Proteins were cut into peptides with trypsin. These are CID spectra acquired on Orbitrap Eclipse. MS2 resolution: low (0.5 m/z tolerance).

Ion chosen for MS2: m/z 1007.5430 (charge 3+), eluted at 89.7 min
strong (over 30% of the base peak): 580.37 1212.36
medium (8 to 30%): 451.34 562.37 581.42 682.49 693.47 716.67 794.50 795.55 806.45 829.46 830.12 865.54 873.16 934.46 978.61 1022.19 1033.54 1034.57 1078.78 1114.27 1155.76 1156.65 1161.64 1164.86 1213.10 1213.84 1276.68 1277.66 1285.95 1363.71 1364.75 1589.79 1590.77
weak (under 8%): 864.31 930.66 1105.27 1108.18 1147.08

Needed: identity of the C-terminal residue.
The residue is lysine (K).

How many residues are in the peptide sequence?
Length: 21 residues.

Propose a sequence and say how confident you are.
- (+304.21)-EQMIQVQDSPEPDQLLATLEK(+304.21) (0.99)

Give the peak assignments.
451.34 y1+ | 562.37 b2+ | 580.37 y2+ | 581.42 y2+ 13C | 682.49 b9++ | 693.47 y3+ | 716.67 y10++ | 794.50 y4+ | 806.45 b4+ | 829.46 y12++ | 865.54 y5+ | 873.16 y13++ | 930.66 y14++ | 934.46 b5+ | 978.61 y6+ | 1022.19 b15++ | 1033.54 b6+ | 1034.57 b6+ 13C | 1078.78 b16++ | 1105.27 b17-H2O++ | 1108.18 y17++ | 1114.27 b17++ | 1155.76 b18-H2O++ or y18-H2O++ | 1161.64 b7+ | 1164.86 y18++ or b18++ | 1212.36 b19-H2O++ | 1276.68 b8+ | 1277.66 b8+ 13C | 1285.95 b20++ | 1363.71 b9+ | 1364.75 b9+ 13C | 1589.79 b11+ | 1590.77 b11+ 13C

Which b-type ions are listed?
b2, b4, b5, b6, b7, b8, b9, b11, b15, b16, b17 and b20.

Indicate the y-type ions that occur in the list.
y1, y2, y3, y4, y5, y6, y10, y12, y13, y14 and y17.